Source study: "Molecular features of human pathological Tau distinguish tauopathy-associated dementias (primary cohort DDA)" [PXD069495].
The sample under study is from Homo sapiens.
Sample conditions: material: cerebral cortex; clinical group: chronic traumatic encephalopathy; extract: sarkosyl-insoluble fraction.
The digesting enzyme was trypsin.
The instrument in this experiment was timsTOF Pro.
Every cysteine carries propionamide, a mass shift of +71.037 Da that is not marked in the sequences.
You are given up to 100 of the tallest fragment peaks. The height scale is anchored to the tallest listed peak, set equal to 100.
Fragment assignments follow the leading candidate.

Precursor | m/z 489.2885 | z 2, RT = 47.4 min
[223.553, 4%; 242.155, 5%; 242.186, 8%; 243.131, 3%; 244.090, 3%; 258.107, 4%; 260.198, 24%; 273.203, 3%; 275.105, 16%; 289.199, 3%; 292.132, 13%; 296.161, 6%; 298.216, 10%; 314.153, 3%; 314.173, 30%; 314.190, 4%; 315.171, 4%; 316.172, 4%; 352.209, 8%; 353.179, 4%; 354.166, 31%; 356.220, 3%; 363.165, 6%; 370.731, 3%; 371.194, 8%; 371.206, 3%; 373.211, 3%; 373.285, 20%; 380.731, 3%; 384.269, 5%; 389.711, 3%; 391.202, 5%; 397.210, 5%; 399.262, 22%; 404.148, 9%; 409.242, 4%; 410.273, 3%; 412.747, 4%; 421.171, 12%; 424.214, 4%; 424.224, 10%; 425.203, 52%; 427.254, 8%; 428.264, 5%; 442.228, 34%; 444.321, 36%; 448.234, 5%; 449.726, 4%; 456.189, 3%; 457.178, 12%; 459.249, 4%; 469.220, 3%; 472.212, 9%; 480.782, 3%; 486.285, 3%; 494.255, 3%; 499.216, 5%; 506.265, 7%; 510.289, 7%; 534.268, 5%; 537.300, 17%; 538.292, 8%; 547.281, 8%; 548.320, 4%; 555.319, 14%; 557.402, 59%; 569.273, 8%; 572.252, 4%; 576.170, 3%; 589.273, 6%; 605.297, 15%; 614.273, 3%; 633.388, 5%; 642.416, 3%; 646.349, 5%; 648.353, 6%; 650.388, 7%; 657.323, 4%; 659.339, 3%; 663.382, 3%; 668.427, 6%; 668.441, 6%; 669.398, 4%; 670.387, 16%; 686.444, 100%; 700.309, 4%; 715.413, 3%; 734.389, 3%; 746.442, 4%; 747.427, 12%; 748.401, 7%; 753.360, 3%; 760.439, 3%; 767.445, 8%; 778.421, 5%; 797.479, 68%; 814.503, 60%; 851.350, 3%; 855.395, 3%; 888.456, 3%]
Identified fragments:
260.198: y2 +LK
373.285: y3 +I
444.321: y4 +A
557.402: y5 +I
686.444: y6 +E
814.503: y7 +Q
292.132: b2 +YQ
421.171: b3 +E
534.268: b4 +I
605.297: b5 +A
242.186: y2-H2O
668.427: y6-H2O
797.479: y7-NH3
275.105: b2-NH3
404.148: b3-NH3
506.265: a4
480.782: prec-NH3++
296.161: internal-EIA-H2O
298.216: internal-IAI
314.173: internal-EIA
371.194: internal-QEI
427.254: internal-EIAI
Call: YQEIAILK
Conf.: 99%
Modifications: none | Monoisotopic mass: 976.5593 Da | Bond coverage: 6 of 7 | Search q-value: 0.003 | Cleavage: one end was not made by the enzyme